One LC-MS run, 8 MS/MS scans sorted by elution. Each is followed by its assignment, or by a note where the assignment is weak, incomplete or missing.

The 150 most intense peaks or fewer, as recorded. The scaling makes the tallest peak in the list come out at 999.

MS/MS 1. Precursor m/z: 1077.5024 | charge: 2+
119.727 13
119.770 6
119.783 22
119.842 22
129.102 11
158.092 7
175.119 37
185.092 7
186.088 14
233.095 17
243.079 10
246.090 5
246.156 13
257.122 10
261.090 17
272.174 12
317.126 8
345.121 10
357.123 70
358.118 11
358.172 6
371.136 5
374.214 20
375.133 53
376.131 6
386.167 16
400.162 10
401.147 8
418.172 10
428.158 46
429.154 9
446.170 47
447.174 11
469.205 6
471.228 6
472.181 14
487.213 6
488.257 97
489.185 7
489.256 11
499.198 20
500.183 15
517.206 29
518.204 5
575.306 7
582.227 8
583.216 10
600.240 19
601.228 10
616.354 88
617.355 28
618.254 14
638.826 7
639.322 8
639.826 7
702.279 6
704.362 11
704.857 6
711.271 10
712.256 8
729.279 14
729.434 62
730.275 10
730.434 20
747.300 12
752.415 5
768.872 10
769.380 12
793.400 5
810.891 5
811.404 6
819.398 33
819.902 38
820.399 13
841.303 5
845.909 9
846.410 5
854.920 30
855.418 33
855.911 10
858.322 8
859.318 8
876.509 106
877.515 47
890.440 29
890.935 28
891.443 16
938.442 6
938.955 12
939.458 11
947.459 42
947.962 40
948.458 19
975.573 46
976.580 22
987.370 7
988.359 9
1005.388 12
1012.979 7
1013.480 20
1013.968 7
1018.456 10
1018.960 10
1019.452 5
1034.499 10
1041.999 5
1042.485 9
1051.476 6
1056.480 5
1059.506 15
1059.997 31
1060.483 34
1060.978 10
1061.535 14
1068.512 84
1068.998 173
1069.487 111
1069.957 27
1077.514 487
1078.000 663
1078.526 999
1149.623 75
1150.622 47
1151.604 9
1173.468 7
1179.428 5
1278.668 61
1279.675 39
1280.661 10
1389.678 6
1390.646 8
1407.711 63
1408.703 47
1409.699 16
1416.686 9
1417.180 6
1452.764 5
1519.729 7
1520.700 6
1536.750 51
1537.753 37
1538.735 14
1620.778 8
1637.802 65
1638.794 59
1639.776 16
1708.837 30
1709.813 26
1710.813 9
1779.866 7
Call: EMNAATEEEC(pam)VFLKNQAR
Est. probability: 0.90
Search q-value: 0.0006
Peak identities: y1 = 175.119, y2 = 246.156, y3 = 374.214, y4 = 488.257, y5 = 616.354, y6 = 729.434, y7 = 876.509, y8 = 975.573, y9 = 1149.623, y9^2 = 575.306, y10 = 1278.668, y11 = 1407.711, y11^2 = 704.362, y12 = 1536.750, y12^2 = 768.872, y13 = 1637.802, y13^2 = 819.398, y14 = 1708.837, y14^2 = 854.920, y15 = 1779.866, y15^2 = 890.440, y16^2 = 947.459, y17^2 = 1012.979, b2 = 261.090, b3 = 375.133, b4 = 446.170, b5 = 517.206, b6 = 618.254, b7 = 747.300, b9 = 1005.388, b10 = 1179.428, y1-NH3 = 158.092, y4-NH3 = 471.228, y11-H2O = 1389.678, y12-NH3 = 1519.729, y13-NH3 = 1620.778, y13-NH3^2 = 810.891, y14-H2O^2 = 845.909, y16-H2O^2 = 938.442, y16-NH3^2 = 938.955, b2-H2O = 243.079, b3-H2O = 357.123, b4-H2O = 428.158, b5-H2O = 499.198, b5-NH3 = 500.183, b6-H2O = 600.240, b6-NH3 = 601.228, b7-H2O = 729.279, b8-H2O = 858.322, b9-H2O = 987.370, b9-NH3 = 988.359, a2 = 233.095, a4 = 418.172, precursor-NH3^2 = 1068.998, int NA = 186.088, int MN = 246.090, int NAA = 257.122, int MNA = 317.126, int NAAT = 358.172, int TEEE = 489.185, b4 M+1 = 447.174, y4 M+1 = 489.256, y5 M+1 = 617.355, y11^2 M+1 = 704.857, y6 M+1 = 730.434, y12^2 M+1 = 769.380, y13^2 M+1 = 819.902, y13^2 M+2 = 820.399, y14-H2O^2 M+1 = 846.410, y14^2 M+1 = 855.418, b8-H2O M+1 = 859.318, y7 M+1 = 877.515, y15^2 M+1 = 890.935, y15^2 M+2 = 891.443, y16-NH3^2 M+1 = 939.458, y16^2 M+1 = 947.962, y16^2 M+2 = 948.458, y8 M+1 = 976.580, y9 M+1 = 1150.622, y10 M+1 = 1279.675, y11 M+1 = 1408.703, y11 M+2 = 1409.699, y12 M+1 = 1537.753, y13 M+1 = 1638.794

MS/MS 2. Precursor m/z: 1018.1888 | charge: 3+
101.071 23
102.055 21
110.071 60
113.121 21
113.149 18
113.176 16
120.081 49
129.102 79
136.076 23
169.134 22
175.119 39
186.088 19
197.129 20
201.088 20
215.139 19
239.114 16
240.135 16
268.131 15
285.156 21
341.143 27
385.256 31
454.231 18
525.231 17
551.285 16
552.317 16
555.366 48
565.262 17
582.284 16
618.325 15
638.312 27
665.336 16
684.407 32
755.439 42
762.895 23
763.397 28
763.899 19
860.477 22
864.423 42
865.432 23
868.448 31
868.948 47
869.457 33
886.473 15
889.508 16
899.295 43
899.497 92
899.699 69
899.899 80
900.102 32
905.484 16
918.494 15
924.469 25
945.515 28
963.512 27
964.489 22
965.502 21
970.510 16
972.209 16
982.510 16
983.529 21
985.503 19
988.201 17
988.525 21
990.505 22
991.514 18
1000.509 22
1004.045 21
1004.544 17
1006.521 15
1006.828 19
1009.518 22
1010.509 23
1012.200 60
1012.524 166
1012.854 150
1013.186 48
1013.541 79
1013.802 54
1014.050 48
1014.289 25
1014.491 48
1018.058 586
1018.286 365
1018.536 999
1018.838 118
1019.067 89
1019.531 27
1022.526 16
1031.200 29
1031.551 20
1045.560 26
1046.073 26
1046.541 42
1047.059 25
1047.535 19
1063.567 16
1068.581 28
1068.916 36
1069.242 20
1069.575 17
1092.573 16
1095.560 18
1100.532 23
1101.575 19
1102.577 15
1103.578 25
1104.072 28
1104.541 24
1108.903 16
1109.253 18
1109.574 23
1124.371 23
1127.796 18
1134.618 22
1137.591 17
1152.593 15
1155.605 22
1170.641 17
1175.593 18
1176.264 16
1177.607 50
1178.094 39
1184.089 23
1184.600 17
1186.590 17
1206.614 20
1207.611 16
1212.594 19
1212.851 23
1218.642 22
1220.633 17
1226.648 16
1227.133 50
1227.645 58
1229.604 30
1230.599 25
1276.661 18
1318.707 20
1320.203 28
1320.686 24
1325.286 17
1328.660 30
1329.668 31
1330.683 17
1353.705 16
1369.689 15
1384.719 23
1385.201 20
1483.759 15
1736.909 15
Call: QGVESVVFDKVQ(deam)PNPVVEHVMEASSLAR
Est. probability: 0.55
Next best: QGVESVVFDKVQPN(deam)PVVEHVMEASSLAR 0.35
Peak identities for the leading candidate: y1 = 175.119, y8 = 864.423, y9 = 963.512, y10 = 1100.532, y11 = 1229.604, y12 = 1328.660, y14^2 = 762.895, y16^2 = 868.448, y18^2 = 982.510, y19^2 = 1046.541, y21^2 = 1177.607, y22^2 = 1227.133, y23^2 = 1276.661, y24^2 = 1320.203, y25^2 = 1384.719, b2 = 186.088, b3 = 285.156, y11-NH3 = 1212.594, y17-NH3^2 = 924.469, y22-NH3^2 = 1218.642, b3-NH3 = 268.131, b6-H2O = 582.284, b11-H2O = 1170.641, a1 = 101.071, precursor-H2O^3 = 1012.200, precursor-NH3^3 = 1012.524, imm E = 102.055, imm H = 110.071, imm F = 120.081, y14^2 M+1 = 763.397, y14^2 M+2 = 763.899, y8 M+1 = 865.432, y16^2 M+1 = 868.948, y16^2 M+2 = 869.457, precursor-NH3^3 M+1 = 1012.854, precursor-NH3^3 M+2 = 1013.186, y22^2 M+1 = 1227.645, y11 M+1 = 1230.599, y12 M+1 = 1329.668

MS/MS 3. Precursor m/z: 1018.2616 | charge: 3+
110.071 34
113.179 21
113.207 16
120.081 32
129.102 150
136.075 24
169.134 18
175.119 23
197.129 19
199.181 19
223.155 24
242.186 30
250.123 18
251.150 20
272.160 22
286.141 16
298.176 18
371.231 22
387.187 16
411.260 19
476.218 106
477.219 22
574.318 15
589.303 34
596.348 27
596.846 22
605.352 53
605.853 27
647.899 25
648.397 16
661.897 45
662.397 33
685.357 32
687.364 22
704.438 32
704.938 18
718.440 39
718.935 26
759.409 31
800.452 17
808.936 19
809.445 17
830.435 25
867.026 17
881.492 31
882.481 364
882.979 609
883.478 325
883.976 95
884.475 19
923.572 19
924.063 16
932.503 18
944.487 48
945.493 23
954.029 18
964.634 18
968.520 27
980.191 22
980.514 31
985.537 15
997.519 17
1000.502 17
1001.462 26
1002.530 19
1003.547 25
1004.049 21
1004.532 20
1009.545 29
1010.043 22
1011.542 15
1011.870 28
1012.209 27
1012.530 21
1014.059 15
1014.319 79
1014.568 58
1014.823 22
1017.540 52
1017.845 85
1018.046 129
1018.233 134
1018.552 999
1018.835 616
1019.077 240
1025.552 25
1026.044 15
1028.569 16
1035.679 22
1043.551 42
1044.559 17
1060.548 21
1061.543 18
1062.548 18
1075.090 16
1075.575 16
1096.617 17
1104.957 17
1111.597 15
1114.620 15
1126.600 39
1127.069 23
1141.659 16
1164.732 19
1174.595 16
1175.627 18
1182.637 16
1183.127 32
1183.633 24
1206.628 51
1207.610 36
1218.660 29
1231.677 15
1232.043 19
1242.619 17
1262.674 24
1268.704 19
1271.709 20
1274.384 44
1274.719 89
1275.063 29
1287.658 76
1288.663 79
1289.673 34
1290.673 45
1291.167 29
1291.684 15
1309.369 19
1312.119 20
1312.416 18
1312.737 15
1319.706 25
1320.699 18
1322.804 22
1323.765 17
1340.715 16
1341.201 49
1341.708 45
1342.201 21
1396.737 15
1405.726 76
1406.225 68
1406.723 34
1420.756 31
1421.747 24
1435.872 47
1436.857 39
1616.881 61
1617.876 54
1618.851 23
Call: TGIEAGRPVSKLILPVTLYVNAGILPECK selected as M+1
Est. probability: 0.90
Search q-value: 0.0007
Peak identities: y2 = 250.123, y4 = 476.218, y5 = 589.303, y7 = 759.409, y8 = 830.435, y9 = 944.487, y10 = 1043.551, y11 = 1206.628, y12 = 1319.706, y13 = 1420.756, y15 = 1616.881, y15^2 = 808.936, b3 = 272.160, b7 = 685.357, b9 = 881.492, b10 = 968.520, b11 = 1096.617, b12^2 = 605.352, b13 = 1322.804, b13^2 = 661.897, b14 = 1435.872, b14^2 = 718.440, b17^2 = 867.026, b18^2 = 923.572, y1-H2O = 129.102, y10-H2O = 1025.552, b12-H2O^2 = 596.348, int PVT = 298.176, int LPVT = 411.260, imm Y = 136.075, y4 M+1 = 477.219, b12-H2O^2 M+1 = 596.846, b12^2 M+1 = 605.853, b13^2 M+1 = 662.397, y15^2 M+1 = 809.445, y9 M+1 = 945.493, y10 M+1 = 1044.559, y12 M+1 = 1320.699, y13 M+1 = 1421.747, y15 M+1 = 1617.876

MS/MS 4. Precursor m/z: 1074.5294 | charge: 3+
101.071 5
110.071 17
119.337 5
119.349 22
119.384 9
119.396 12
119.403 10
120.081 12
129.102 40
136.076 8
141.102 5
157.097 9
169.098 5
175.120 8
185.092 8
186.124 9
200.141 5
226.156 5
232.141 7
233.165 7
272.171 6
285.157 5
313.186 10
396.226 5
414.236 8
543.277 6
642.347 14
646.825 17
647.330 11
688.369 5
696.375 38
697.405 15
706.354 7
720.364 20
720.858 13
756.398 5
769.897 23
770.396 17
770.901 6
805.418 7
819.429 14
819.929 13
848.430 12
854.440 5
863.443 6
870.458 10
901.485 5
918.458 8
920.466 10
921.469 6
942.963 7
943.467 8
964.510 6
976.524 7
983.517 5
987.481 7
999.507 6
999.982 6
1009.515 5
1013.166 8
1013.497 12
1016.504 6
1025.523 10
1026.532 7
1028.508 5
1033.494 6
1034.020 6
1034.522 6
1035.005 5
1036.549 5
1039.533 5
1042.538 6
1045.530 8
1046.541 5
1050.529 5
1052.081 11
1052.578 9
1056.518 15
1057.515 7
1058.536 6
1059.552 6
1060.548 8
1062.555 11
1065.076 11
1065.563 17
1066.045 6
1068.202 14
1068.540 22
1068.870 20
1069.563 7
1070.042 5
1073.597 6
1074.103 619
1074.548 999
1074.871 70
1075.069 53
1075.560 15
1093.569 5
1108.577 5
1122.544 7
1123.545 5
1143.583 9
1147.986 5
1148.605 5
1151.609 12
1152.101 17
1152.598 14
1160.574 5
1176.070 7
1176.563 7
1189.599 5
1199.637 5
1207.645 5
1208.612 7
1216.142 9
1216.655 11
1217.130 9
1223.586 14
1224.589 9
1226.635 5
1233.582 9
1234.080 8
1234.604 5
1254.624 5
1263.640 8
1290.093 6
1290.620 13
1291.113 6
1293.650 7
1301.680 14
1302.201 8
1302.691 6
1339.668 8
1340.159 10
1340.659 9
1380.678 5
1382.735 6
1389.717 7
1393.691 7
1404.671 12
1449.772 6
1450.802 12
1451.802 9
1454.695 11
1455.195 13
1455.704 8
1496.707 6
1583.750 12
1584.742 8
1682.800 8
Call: SPKTEVIDGVEHFVVSCGITSDSHPFFTGK selected as M+1
Est. probability: 0.99
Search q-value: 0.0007
Peak identities: y6 = 696.375, y8 = 920.466, y11 = 1223.586, y13 = 1393.691, y14 = 1496.707, y16 = 1682.800, y19^2 = 1033.494, y22^2 = 1176.070, y23^2 = 1233.582, y25^2 = 1339.668, y27^2 = 1454.695, b2 = 185.092, b3 = 313.186, b3^2 = 157.097, b4 = 414.236, b5 = 543.277, b6 = 642.347, b8 = 870.458, b12^2 = 646.825, b13^2 = 720.364, b14^2 = 769.897, b15^2 = 819.429, b18^2 = 942.963, b19^2 = 999.507, y1-H2O = 129.102, y2-H2O = 186.124, b4-H2O = 396.226, b10-NH3 = 1009.515, b16-NH3^2 = 854.440, precursor-H2O^3 = 1068.202, imm H = 110.071, imm F = 120.081, b12^2 M+1 = 647.330, b14^2 M+1 = 770.396, b14^2 M+2 = 770.901, b15^2 M+1 = 819.929, y8 M+1 = 921.469, b18^2 M+1 = 943.467, precursor-H2O^3 M+1 = 1068.540, precursor-H2O^3 M+2 = 1068.870, y22^2 M+1 = 1176.563, y11 M+1 = 1224.589, y23^2 M+1 = 1234.080, y25^2 M+1 = 1340.159, y25^2 M+2 = 1340.659, y27^2 M+1 = 1455.195, y27^2 M+2 = 1455.704

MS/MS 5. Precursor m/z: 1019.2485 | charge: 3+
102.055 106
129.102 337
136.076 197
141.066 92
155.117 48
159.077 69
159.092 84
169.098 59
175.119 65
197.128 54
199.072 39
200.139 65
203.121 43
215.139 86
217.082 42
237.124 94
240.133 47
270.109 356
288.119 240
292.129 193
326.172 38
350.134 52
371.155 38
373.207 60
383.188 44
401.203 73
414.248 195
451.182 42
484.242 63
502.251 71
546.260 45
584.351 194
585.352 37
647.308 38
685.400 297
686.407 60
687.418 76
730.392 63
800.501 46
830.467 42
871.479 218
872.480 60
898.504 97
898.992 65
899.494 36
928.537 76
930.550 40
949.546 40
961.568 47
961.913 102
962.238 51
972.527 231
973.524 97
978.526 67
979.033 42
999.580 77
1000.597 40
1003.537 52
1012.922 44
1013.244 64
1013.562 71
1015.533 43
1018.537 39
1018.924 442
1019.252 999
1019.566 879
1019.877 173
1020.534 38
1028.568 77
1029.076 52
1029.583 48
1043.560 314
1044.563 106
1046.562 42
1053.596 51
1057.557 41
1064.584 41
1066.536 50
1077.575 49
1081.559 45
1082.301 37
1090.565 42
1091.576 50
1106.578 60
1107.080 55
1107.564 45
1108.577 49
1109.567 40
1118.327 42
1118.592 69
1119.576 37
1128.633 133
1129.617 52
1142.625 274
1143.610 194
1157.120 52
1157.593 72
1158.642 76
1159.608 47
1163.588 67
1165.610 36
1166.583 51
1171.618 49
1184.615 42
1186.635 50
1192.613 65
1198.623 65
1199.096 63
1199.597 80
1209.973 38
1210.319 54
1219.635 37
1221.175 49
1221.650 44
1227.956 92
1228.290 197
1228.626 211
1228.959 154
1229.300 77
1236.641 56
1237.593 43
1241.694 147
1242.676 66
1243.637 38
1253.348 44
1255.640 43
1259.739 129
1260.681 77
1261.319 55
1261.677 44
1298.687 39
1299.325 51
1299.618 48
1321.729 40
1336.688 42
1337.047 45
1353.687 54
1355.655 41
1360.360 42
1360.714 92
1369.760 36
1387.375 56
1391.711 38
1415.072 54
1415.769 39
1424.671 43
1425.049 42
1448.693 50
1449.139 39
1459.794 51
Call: GDIQPGIRLPLVPLAEEKEAQLSALLQR selected as M+1
Est. probability: 0.40
Next best: GDIQPGIRLPLVPLAEEKEAQ(deam)LSALLQR 0.10
Peak identities for the leading candidate: y1 = 175.119, y6 = 687.418, y7 = 800.501, y8 = 928.537, y9 = 999.580, y10 = 1128.633, y16^2 = 898.504, y26^3 = 961.568, b12 = 1259.739, b19^2 = 1028.568, precursor-H2O^3 = 1012.922, precursor-NH3^3 = 1013.244, imm E = 102.055, b19^2 M+1 = 1029.076, b19^2 M+2 = 1029.583

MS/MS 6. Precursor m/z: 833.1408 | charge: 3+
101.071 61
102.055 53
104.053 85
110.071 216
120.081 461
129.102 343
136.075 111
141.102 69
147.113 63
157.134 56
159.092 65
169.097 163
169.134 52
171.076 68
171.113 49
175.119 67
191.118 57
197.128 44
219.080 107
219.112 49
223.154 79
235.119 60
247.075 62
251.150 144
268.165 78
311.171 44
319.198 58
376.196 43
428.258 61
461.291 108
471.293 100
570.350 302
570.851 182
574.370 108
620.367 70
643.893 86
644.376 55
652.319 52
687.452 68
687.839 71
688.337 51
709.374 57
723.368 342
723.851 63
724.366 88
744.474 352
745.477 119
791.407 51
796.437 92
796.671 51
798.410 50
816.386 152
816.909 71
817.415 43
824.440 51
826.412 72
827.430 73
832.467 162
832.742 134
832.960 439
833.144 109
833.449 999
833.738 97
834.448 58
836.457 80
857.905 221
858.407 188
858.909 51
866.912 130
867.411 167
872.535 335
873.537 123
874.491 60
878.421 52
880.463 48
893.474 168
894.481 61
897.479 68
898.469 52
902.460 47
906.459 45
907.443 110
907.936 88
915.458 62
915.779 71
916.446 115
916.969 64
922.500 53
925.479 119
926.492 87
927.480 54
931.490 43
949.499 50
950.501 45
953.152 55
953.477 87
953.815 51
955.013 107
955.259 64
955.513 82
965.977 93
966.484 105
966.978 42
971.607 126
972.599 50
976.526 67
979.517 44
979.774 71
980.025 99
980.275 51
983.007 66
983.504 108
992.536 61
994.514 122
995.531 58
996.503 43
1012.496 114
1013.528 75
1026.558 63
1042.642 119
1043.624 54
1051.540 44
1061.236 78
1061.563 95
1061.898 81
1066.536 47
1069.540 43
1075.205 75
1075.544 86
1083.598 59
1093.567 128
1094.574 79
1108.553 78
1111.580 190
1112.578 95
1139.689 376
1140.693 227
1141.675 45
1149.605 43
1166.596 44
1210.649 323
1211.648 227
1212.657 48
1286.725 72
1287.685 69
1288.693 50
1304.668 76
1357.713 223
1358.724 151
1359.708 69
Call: AFLELDHVSVVFPAVQGLLSARK selected as M+1
Est. probability: 0.99
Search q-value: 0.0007
Peak identities: y1 = 147.113, y4 = 461.291, y5 = 574.370, y6 = 687.452, y7 = 744.474, y8 = 872.535, y9 = 971.607, y10 = 1042.642, y11 = 1139.689, y11^2 = 570.350, y12^2 = 643.893, b2 = 219.112, b7 = 826.412, b8 = 925.479, b9 = 1012.496, b10 = 1111.580, b11 = 1210.649, b12 = 1357.713, y1-H2O = 129.102, y8-NH3^2 = 428.258, b9-H2O = 994.514, b10-H2O = 1093.567, a2 = 191.118, a7 = 798.410, a8 = 897.479, int PAV = 268.165, imm Q = 101.071, imm E = 102.055, imm H = 110.071, imm F = 120.081, y11^2 M+1 = 570.851, y7 M+1 = 745.477, y8 M+1 = 873.537, b10-H2O M+1 = 1094.574, b10 M+1 = 1112.578, y11 M+1 = 1140.693, b11 M+1 = 1211.648, b11 M+2 = 1212.657, b12 M+1 = 1358.724

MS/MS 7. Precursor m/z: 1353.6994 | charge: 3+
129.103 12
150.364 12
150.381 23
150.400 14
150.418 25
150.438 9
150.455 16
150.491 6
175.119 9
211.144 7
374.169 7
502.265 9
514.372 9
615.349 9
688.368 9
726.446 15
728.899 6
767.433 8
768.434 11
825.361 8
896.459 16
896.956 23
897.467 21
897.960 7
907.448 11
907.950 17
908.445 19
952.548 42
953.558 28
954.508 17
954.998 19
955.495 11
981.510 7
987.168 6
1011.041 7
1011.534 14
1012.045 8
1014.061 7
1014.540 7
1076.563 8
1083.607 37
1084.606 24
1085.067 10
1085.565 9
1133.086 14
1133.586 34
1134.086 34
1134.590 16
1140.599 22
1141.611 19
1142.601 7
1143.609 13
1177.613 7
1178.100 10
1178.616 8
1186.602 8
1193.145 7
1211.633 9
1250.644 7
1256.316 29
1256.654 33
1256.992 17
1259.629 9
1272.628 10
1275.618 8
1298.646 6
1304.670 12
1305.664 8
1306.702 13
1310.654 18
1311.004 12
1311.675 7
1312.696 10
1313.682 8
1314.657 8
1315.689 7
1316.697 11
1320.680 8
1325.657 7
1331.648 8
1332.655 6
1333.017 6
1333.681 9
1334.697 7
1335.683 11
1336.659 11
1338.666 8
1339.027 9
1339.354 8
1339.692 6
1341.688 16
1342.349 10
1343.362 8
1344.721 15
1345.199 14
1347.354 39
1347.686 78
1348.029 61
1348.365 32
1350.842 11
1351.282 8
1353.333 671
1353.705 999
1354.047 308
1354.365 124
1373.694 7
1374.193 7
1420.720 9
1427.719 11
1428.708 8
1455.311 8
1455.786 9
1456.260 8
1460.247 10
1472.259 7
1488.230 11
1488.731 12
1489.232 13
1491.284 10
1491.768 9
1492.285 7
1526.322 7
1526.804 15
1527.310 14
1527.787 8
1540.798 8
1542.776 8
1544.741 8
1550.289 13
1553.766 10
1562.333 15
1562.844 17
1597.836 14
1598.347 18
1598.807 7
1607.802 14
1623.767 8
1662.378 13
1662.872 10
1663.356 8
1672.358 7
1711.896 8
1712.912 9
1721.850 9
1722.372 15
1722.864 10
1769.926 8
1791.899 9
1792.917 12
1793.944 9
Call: IAEKVSRGELPPDAVTEDLFGEYLDTAGMPEPDLLIR selected as M+2
Est. probability: 0.90
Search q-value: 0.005
Peak identities: y1 = 175.119, y4 = 514.372, y6 = 726.446, y8 = 952.548, y10 = 1140.599, y11 = 1211.633, y12 = 1312.696, y13 = 1427.719, y14 = 1540.798, b10 = 1083.607, b17 = 1792.917, b18^2 = 954.508, b19^2 = 1011.041, b22^2 = 1177.613, b24^2 = 1315.689, y16-H2O^2 = 907.950, b7-NH3 = 767.433, b13-NH3^2 = 688.368, b29-NH3^2 = 1544.741, precursor-NH3^3 = 1347.354, b7-NH3 M+1 = 768.434, y16-H2O^2 M+1 = 908.445, y8 M+1 = 953.558, b19^2 M+1 = 1011.534, b10 M+1 = 1084.606, y10 M+1 = 1141.611, precursor-NH3^3 M+1 = 1347.686, precursor-NH3^3 M+2 = 1348.029, precursor-NH3^3 M+3 = 1348.365

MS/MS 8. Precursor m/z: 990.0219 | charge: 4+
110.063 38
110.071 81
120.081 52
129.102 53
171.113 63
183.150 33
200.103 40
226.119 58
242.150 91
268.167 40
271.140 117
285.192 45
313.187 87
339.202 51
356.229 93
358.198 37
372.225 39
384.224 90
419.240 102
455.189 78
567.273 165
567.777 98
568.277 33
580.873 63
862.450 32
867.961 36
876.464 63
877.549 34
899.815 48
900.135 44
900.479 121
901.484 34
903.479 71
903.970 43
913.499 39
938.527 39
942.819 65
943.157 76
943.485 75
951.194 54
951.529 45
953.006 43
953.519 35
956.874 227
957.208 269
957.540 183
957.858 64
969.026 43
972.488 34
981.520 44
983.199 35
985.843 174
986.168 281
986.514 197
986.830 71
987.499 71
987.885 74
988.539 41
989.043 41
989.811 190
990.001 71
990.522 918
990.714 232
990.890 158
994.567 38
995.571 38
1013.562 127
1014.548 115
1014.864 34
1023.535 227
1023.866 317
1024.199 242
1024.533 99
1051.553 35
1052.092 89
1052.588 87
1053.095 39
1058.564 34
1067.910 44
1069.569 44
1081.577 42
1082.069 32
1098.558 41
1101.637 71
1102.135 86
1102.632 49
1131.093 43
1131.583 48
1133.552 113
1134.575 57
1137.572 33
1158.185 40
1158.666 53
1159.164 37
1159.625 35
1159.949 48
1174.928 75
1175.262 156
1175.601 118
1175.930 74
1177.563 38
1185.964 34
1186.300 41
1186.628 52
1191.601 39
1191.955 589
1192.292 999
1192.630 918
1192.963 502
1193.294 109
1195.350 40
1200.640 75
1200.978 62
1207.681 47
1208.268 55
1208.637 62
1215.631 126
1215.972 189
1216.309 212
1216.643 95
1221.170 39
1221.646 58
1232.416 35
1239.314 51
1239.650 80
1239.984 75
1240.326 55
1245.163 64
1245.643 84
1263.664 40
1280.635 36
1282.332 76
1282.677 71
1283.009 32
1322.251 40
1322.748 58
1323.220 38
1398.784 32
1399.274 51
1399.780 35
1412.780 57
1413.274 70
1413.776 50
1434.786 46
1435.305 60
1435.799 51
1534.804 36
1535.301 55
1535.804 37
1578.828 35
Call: LGAAAPTGLFWGTRTLLQMLRQTPGSVPC(pam)GTAVDFPR
Est. probability: 0.35
Peak identities: y3 = 419.240, y8 = 862.450, y10 = 1133.552, y10^2 = 567.273, y18^2 = 986.514, y32^3 = 1191.955, y33^3 = 1215.631, y34^3 = 1239.314, b2 = 171.113, b3 = 242.150, b4 = 313.187, b5 = 384.224, b27^2 = 1412.780, b30^3 = 1051.553, a4 = 285.192, a5 = 356.229, int GAA = 200.103, int GAAA = 271.140, imm F = 120.081, y10^2 M+1 = 567.777, y10^2 M+2 = 568.277, y32^3 M+1 = 1192.292, y32^3 M+2 = 1192.630, y32^3 M+3 = 1192.963, y33^3 M+1 = 1215.972, y33^3 M+2 = 1216.309, y33^3 M+3 = 1216.643, y34^3 M+1 = 1239.650, y34^3 M+2 = 1239.984, y34^3 M+3 = 1240.326, b27^2 M+1 = 1413.274, b27^2 M+2 = 1413.776

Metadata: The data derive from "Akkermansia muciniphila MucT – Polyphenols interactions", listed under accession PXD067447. The sample is from Akkermansia muciniphila ATCC BAA-835. Protein cleavage by trypsin. Which instrument and fragmentation? Orbitrap Exploris 480 and HCD.